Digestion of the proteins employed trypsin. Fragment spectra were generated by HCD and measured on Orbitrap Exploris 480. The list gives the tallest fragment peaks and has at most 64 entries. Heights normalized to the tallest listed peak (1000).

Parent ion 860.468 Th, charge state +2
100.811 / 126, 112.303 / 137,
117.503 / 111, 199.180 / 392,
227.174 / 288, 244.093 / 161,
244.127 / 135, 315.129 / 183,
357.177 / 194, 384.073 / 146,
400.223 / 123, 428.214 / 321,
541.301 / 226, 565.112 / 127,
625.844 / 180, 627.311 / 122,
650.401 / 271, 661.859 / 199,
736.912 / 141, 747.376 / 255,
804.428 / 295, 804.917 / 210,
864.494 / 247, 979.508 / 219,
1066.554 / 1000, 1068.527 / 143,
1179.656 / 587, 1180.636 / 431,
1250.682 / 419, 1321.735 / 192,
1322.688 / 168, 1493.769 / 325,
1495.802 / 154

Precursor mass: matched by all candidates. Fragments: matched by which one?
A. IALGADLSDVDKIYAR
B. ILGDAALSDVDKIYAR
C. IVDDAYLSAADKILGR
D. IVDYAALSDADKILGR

The answer is B. Count the b and y ions that match: 6 for A, 12 for B, 0 for C and 0 for D.

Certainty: 0.99
Annotated peaks: 199.180 a2 | 227.174 b2 | 244.093 int. GDA | 315.129 int. GDAA | 357.177 int. LGDA | 541.301 b6 | 625.844 y11^2 | 650.401 y5 | 747.376 y14^2 | 864.494 y7 | 979.508 y8 | 1066.554 y9 | 1179.656 y10 | 1180.636 b12-H2O | 1250.682 y11 | 1321.735 y12 | 1493.769 y14